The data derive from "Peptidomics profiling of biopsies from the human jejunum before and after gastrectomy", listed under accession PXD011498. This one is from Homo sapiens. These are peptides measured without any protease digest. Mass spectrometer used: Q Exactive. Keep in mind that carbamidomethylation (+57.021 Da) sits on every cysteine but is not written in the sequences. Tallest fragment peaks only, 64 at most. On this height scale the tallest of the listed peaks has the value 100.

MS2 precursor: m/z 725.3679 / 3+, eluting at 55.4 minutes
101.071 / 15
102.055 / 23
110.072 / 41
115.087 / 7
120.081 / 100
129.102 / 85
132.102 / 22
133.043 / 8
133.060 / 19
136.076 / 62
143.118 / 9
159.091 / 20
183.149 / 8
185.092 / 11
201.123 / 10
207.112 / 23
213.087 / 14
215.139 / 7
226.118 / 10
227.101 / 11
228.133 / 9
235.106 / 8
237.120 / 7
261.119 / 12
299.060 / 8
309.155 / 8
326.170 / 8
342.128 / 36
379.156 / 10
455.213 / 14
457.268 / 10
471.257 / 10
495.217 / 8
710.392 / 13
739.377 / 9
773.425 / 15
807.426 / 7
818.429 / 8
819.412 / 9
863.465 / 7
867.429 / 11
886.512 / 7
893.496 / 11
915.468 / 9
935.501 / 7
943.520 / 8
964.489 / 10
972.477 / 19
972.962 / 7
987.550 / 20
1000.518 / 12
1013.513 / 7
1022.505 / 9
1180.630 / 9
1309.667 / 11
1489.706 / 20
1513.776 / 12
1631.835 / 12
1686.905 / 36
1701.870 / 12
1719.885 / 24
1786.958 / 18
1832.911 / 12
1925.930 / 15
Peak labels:
  132.102 y1 +I
  773.425 y7
  886.512 y8 +I
  987.550 y9 +T
  1719.885 y15
  213.087 b2 +DP
  342.128 b3 +E
  455.213 b4 +L
  1701.870 y15-H2O
  1925.930 b17-H2O
  185.092 a2
  326.170 LPD internal
  102.055 immonium E
  120.081 immonium F
Proposed peptide: DPELPDKNMFTINRNTGVI 90%
Formula: C94H152N26O31S | Calculated mass: 2173.0838 Da | Intensity explained: 31% | Backbone bonds with an ion: 7 of 18 | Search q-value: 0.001 | Source protein: Cadherin-1 (CDH1, P12830) | Taxon: Homo sapiens | Measured neutral mass: 2173.082 Da